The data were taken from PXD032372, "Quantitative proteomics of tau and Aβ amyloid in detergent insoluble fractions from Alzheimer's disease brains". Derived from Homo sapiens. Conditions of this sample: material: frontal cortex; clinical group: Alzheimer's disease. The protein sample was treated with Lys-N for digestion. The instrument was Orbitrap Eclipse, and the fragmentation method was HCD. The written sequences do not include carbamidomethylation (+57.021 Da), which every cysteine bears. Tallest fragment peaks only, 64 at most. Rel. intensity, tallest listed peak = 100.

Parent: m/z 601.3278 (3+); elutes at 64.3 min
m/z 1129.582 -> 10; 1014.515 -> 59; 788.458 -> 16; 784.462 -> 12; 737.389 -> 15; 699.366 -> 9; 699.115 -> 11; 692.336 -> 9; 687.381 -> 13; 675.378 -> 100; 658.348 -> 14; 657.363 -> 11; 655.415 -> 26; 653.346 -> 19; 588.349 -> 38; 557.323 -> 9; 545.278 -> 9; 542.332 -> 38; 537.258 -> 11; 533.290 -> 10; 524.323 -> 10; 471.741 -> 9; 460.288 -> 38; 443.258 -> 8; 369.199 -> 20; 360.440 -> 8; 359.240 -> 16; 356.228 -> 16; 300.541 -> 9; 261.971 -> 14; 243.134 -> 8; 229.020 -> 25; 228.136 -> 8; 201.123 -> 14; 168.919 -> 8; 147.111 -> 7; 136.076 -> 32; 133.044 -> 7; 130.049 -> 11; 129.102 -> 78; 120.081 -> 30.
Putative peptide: KQVSVLEDDLSQTRAI
Posterior probability: 0.99
Runners-up: none found
Modifications: none; Elemental formula: C76H132N22O28; Error: +1.9 ppm; Explained intensity: 57%; Backbone bonds with an ion: 10 of 15; Protein match: Nuclear distribution protein nudE-like 1 (NDEL1, Q9GZM8); Protein positions: 92-107; Organism: Homo sapiens; Observed mass: 1800.962 Da; Stretches of unproven order: K1-V3, R14-I16
Fragment annotation:
mz,ion
120.081,b2-H2O++
201.123,internal LS
228.136,internal QV
243.134,internal LE
356.228,b3
359.240,y3
443.258,b4
460.288,y4
524.323,b5-H2O
542.332,b5
588.349,y5
655.415,b6
657.363,y6-H2O
658.348,y6-NH3
675.378,y6
784.462,b7
788.458,y7
1014.515,b9